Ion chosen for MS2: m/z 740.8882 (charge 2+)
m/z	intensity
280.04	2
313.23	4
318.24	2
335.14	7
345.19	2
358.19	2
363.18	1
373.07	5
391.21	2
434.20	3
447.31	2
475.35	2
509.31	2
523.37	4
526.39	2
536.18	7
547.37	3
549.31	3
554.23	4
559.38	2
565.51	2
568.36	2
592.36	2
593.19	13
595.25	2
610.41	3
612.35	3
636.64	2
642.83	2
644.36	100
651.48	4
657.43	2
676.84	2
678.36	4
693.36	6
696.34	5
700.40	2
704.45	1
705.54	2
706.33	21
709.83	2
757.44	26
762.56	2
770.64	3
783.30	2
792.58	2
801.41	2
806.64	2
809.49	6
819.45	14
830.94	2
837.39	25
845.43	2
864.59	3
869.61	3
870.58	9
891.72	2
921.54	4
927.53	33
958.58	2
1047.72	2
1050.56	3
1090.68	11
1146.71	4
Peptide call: EGGFYGLIPLVC[+57.0215]R (very strong, 99%)
Modifications: carbamidomethylation on C12; Mass error: +5.0 ppm; Matched intensity: 74%; Backbone bonds with an ion: 8 of 12; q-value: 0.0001; Order not shown by the fragments: E1-F4, C12-R13
Annotation:
mz,ion
335.14,y2
373.07,b4-H2O
434.20,y3
536.18,b5-H2O
547.37,y4
554.23,b5
593.19,b6-H2O
644.36,y5
696.34,a7
706.33,b7-H2O
757.44,y6
809.49,a8
819.45,b8-H2O
837.39,b8
870.58,y7
927.53,y8
1090.68,y9
1146.71,b11

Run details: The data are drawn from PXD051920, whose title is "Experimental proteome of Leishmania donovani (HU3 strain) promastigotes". In terms of species, the sample is from Leishmania donovani. Sample conditions: strain: HU3; material: promastigote cells; time: mid-logarithmic growth phase; medium: RPMI with 10% fetal bovine serum and hemin. Enzyme used for proteolysis: trypsin. MS used: LTQ Orbitrap Velos. Fragment m/z values are accurate only to about 0.5.